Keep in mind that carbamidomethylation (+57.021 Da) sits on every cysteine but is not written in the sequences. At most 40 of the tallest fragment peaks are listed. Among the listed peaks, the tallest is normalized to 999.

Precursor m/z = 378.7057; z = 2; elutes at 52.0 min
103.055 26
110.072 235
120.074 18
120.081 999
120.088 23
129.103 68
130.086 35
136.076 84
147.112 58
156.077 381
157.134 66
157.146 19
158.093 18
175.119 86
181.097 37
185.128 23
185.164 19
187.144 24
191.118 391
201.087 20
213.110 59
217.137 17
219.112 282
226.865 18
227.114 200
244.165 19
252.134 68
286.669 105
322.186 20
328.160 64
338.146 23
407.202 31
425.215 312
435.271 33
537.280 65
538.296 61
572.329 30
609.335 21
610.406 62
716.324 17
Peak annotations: y1 = 156.077, y2 = 227.114, y3 = 328.160, y4 = 425.215, y4²⁺ = 213.110, y5 = 538.296, y6 = 609.335, b2 = 219.112, y4-H2O = 407.202, a2 = 191.118, int AL-CO = 157.134, int AL = 185.128, imm H = 110.072, imm F = 120.081
Top hit: FALPTAH - 0.99
Chemical formula: C36H53N9O9 | Mass error: +0.3 ppm | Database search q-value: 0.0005 | Source protein: NADH-cytochrome b5 reductase 1 (CYB5R1, Q9UHQ9) | Species: Homo sapiens | Precursor neutral mass: 755.397 Da | Order not fixed by the main ion series: none

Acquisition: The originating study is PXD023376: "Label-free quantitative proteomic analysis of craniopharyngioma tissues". organism=Homo sapiens. Conditions of this sample: material: tumor tissue; clinical group: papillary craniopharyngioma. Peptides were produced with trypsin as the protease. How were the spectra acquired? On Q Exactive Plus, using HCD.